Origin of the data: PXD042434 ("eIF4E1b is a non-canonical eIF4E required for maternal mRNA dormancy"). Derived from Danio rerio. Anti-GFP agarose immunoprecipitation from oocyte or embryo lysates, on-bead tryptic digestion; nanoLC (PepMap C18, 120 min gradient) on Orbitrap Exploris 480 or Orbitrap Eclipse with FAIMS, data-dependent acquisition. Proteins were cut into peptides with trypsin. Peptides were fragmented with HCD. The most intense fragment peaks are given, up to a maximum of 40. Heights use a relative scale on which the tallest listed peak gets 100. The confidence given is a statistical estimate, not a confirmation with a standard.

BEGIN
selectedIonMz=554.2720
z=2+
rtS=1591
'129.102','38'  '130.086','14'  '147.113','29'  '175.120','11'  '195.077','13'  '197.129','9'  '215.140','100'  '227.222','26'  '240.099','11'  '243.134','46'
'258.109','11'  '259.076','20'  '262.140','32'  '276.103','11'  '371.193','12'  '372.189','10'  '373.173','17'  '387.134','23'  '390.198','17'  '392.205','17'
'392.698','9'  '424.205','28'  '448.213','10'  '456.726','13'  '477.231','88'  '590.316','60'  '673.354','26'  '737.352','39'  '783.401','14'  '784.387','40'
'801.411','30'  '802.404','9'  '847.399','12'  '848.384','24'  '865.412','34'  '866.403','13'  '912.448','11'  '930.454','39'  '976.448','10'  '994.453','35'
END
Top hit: IEQM[+15.9949]ISDQK (likely, 75%); else IEQM[+15.9949]ISQDK (long shot, 25%)
The peaks leave doubt about the order of one residue pair.
Fragment ions under the best match: y1-H2O (129.102) | y1-NH3 (130.086) | y1 (147.113) | a2 (215.140) | int EQ-H2O (240.099) | b2 (243.134) | int EQ (258.109) | int QM[+15.9949] (276.103) | b3 (371.193) | y3-H2O (372.189) | y3-NH3 (373.173) | y3 (390.198) | y7-H2O++ (424.205) | y4 (477.231) | y5 (590.316) | y6-CH4SO (673.354) | y6 (737.352) | y7-CH4SO (801.411) | y7-H2O (847.399) | y7-NH3 (848.384) | y7 (865.412) | y8-CH4SO (930.454) | y8-H2O (976.448) | y8 (994.453)